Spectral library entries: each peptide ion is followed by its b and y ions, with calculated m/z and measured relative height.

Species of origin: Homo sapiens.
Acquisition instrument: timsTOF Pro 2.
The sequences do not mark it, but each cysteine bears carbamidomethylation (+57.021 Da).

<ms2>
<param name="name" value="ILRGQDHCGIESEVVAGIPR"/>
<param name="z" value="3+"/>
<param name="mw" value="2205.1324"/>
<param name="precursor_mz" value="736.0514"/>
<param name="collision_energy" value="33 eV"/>
<masses>385.2558 442.2773 513.3143 519.2509 575.7929 640.3142 683.8303 693.8560 797.8857 820.4424 882.9385 883.9282 911.4492 912.4389 927.5258 1056.5684</masses>
<heights>0.565 1.000 0.406 0.753 0.623 0.667 0.580 0.159 0.493 0.217 0.710 0.855 0.319 0.333 0.319 0.188</heights>
<ann>"y3" "y4" "y5" "b9^2+" "b10^2+" "b11^2+" "b12^2+" "y13^2+" "b14^2+" "b7" "b16^2+" "y16^2+" "b17^2+" "y17^2+" "y9" "y10"</ann>
</ms2>

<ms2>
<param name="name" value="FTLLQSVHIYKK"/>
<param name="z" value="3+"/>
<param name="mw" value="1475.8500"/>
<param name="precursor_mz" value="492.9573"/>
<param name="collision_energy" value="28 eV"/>
<masses>275.2078 438.2711 501.7902 520.3004 551.3552 558.3322 614.8743 688.4141 787.4825 874.5145 1002.5731 1115.6571</masses>
<heights>0.635 0.873 1.000 0.683 0.952 0.762 0.698 0.952 0.841 0.603 0.889 0.730</heights>
<ann>"y2" "y3" "y8^2+" "b9^2+" "y4" "y9^2+" "y10^2+" "y5" "y6" "y7" "y8" "y9"</ann>
</ms2>

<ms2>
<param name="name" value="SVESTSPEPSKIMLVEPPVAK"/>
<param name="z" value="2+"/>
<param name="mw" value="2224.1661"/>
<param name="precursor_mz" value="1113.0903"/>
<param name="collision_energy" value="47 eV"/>
<masses>414.2711 511.3239 640.3665 739.4349 852.5189 1537.8658 1585.8142</masses>
<heights>0.694 1.000 0.775 0.918 0.510 0.510 0.204</heights>
<ann>"y4" "y5" "y6" "y7" "y8" "y14" "b15"</ann>
</ms2>

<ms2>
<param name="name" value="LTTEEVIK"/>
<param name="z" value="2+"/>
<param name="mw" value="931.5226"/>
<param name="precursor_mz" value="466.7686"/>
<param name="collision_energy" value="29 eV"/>
<masses>215.1390 260.1969 488.3079 617.3505 718.3981 819.4458</masses>
<heights>1.000 0.158 0.316 0.145 0.474 0.303</heights>
<ann>"b2" "y2" "y4" "y5" "y6" "y7"</ann>
</ms2>

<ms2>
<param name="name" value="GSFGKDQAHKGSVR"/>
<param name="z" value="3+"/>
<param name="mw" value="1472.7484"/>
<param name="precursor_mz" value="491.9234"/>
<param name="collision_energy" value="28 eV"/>
<masses>361.2194 418.2408 441.7488 477.2456 499.2623 528.7647 546.3358 563.3098 591.8206 600.7914 650.3256 665.3547 683.3947 720.3311 754.4318 882.4904</masses>
<heights>0.255 1.000 0.309 0.627 0.291 0.600 0.827 0.400 0.509 0.100 0.200 0.600 0.364 0.273 0.191 0.191</heights>
<ann>"y3" "y4" "y8^2+" "b5" "y9^2+" "b10^2+" "y5" "y10^2+" "y11^2+" "b12^2+" "b13^2+" "y12^2+" "y6" "b7" "y7" "y8"</ann>
</ms2>